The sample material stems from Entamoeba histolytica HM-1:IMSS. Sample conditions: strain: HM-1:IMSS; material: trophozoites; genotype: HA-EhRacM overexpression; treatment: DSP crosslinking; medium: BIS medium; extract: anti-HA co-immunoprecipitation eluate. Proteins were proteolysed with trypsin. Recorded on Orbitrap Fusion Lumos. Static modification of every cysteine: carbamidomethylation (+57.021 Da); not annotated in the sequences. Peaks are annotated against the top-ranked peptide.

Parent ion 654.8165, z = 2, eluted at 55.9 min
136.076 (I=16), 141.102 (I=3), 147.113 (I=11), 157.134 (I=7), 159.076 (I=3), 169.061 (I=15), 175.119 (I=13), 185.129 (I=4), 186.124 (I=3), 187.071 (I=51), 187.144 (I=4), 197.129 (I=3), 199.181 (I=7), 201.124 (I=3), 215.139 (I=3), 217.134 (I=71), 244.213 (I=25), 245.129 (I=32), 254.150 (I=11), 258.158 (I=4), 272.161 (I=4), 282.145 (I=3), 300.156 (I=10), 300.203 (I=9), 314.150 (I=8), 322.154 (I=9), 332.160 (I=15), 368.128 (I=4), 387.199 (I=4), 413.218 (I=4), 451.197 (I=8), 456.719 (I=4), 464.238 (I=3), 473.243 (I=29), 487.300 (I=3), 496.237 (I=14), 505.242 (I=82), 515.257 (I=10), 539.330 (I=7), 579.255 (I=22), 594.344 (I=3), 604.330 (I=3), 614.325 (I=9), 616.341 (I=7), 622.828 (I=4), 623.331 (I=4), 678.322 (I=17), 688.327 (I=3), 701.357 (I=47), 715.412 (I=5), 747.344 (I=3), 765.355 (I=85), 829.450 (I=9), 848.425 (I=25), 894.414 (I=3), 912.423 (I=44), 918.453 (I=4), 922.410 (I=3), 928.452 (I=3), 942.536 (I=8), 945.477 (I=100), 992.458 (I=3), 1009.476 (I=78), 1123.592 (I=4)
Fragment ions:
| m/z | ion |
|---|---|
| 175.119 | y1 |
| 322.154 | y2 |
| 451.197 | y3 |
| 579.255 | y4 |
| 678.322 | y5 |
| 765.355 | y6 |
| 912.423 | y7 |
| 456.719 | y7++ |
| 1009.476 | y8 |
| 505.242 | y8++ |
| 187.071 | b2 |
| 300.156 | b3 |
| 258.158 | y2-CH4SO |
| 387.199 | y3-CH4SO |
| 515.257 | y4-CH4SO |
| 614.325 | y5-CH4SO |
| 701.357 | y6-CH4SO |
| 747.344 | y6-H2O |
| 848.425 | y7-CH4SO |
| 894.414 | y7-H2O |
| 945.477 | y8-CH4SO |
| 992.458 | y8-NH3 |
| 473.243 | y8-CH4SO++ |
| 496.237 | y8-H2O++ |
| 169.061 | b2-H2O |
| 282.145 | b3-H2O |
| 159.076 | a2 |
| 272.161 | a3 |
| 217.134 | internal PF-CO |
| 245.129 | internal PF |
| 314.150 | internal PFS-H2O |
| 332.160 | internal PFS |
| 688.327 | internal PFSVQE |
Sequences that fit: {"EGIPFSVQEM[+15.9949]R": "99%"}
PTMs: oxidation on M10
Molecular formula: C56H89N15O19S
Monoisotopic mass: 1307.6180 Da
Neutral mass: 1307.618 Da